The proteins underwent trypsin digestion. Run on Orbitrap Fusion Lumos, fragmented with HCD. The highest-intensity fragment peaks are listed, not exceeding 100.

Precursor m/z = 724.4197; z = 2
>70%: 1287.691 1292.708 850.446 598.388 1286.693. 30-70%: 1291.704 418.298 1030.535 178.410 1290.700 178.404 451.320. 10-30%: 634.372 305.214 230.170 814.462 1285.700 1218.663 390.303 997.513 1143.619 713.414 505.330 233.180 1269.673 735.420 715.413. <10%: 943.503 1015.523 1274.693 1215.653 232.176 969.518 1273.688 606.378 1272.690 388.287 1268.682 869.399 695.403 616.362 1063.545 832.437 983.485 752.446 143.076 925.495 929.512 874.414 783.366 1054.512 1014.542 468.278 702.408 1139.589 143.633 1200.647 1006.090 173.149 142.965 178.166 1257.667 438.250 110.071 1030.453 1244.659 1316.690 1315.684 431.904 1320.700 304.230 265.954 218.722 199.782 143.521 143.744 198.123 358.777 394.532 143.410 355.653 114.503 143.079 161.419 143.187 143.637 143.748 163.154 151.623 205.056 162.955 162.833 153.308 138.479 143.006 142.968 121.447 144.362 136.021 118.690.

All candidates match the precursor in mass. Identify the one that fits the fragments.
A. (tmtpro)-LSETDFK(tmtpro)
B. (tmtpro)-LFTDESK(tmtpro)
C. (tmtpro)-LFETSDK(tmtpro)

Choice A ((tmtpro)-LSETDFK(tmtpro)). Matched ions (b and y): 12 for A, 4 for B and 4 for C.

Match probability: 0.99
Annotation:
305.214	intact tag
390.303	a1
418.298	b1
451.320	y1
505.330	b2
598.388	y2
606.378	a3
616.362	b3-18
634.372	b3
695.403	y3-18
713.414	y3
715.413	precursor-18^2
735.420	b4
814.462	y4
832.437	b5-18
850.446	b5
925.495	y5-18
943.503	y5
969.518	a6
997.513	b6
1030.535	y6